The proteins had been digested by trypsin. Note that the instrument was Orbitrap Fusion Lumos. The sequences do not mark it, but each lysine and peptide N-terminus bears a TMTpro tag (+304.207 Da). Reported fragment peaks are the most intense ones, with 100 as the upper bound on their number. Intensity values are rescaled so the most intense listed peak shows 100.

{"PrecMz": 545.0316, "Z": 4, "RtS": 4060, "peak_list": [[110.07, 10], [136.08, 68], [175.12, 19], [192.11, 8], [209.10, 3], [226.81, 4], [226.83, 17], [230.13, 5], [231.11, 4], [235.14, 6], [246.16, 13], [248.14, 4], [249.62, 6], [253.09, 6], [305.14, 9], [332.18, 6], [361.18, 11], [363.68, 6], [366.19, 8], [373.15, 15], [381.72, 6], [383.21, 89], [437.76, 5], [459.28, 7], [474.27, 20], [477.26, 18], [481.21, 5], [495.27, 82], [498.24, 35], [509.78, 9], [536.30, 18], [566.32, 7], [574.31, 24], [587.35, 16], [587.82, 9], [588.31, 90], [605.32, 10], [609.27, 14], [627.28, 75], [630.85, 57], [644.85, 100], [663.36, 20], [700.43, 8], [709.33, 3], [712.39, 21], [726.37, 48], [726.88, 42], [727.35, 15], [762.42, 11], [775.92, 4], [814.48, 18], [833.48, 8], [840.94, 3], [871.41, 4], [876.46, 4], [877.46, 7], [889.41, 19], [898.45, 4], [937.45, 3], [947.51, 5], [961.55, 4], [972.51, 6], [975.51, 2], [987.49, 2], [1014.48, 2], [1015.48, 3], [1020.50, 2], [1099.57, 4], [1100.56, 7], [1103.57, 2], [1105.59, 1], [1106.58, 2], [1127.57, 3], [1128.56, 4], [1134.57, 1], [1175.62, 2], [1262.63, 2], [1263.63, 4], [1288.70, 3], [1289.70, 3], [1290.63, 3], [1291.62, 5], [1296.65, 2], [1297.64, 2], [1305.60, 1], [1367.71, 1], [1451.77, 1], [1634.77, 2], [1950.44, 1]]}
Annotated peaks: b8++ at 644.85; b7++ at 588.31; y3 at 383.21; b6++ at 495.27; y5 at 627.28; imm Y at 136.08; precursor+++ at 726.37; y4 at 498.24; y7 at 889.41; y1 at 175.12; b2 at 477.26; y5-H2O at 609.27; y2 at 246.16; b3 at 605.32; imm H at 110.07; y5-H2O++ at 305.14; y3-NH3 at 366.19; y3++ at 192.11; b6-NH3 at 972.51; y6++ at 363.68; y4++ at 249.62; int(DH) at 253.09; b5++ at 437.76; b10++ at 775.92; y7-H2O at 871.41; y6-NH3 at 709.33; int(HA) at 209.10; b8 isotope at 1289.70; b8 at 1288.70; b7 at 1175.62; b9 at 1451.77
Interpretation: GDQIRDWLYVEDHAR
Match probability: 99%
Elemental formula: C90[13C]7H146N26[15N]2O29
Bonds covered: 12 of 14
Residues whose order the peaks leave open: G1-D2, I4-R5